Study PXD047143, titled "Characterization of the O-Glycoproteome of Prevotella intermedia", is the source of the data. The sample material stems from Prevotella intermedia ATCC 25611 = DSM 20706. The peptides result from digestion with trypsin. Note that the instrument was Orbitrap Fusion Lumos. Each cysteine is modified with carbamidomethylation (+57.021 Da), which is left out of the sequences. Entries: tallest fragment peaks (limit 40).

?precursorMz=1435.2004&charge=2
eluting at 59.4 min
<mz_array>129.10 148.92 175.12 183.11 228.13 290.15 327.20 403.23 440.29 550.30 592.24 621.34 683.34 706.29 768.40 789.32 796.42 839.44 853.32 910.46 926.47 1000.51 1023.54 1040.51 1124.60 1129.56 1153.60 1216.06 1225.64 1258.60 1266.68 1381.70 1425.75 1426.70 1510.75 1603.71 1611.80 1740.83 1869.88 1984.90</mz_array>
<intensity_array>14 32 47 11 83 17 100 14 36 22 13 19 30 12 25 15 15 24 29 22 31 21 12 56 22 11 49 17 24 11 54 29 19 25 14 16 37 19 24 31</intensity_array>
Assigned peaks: 175.12 = y1; 290.15 = y2; 403.23 = y3; 550.30 = y4; 621.34 = y5; 768.40 = y6; 839.44 = y7; 926.47 = y8; 1040.51 = y9; 1153.60 = y10; 1266.68 = y11; 1381.70 = y12; 1510.75 = y13; 1611.80 = y14; 1740.83 = y15; 1869.88 = y16; 1984.90 = y17; 228.13 = b2; 327.20 = b3; 440.29 = b4; 1000.51 = b9; 1129.56 = b10; 1258.60 = b11; 1603.71 = b14
Rank 1: LNVLMGEKDEETEDILNSAFAFLDR (99%)
Modifications: none
Molecular formula: C125H197N31O44S
Monoisotopic mass: 2868.3851 Da
Precursor error: +0.4 ppm
Share of listed intensity explained: 72%
Bond coverage: 20 of 24
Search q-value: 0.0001
Residues whose order the peaks leave open: L1-N2, M5-K8